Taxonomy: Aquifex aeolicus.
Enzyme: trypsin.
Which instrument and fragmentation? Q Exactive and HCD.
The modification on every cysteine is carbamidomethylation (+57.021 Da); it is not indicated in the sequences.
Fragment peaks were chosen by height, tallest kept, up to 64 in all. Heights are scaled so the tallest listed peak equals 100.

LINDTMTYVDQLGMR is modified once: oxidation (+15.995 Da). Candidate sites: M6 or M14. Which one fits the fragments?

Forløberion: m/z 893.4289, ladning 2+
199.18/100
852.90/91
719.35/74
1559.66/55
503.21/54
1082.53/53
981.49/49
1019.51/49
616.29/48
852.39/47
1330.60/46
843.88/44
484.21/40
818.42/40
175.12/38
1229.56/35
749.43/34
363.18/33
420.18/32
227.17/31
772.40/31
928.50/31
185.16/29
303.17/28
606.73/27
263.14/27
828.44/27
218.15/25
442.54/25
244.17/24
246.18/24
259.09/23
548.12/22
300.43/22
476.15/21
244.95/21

The modification must be on M6, not on M14, to fit y6 at 719.35, y8 at 981.49 and y9 at 1082.53. LINDTM[+15.9949]TYVDQLGMR, with M6 as the site.

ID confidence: 0.99
Ions assigned: {"y1": 175.12, "a2": 199.18, "b2": 227.17, "y3": 363.18, "y6": 719.35, "y7": 818.42, "y8": 981.49, "y9": 1082.53, "y10": 1229.56, "y11": 1330.60, "y13": 1559.66}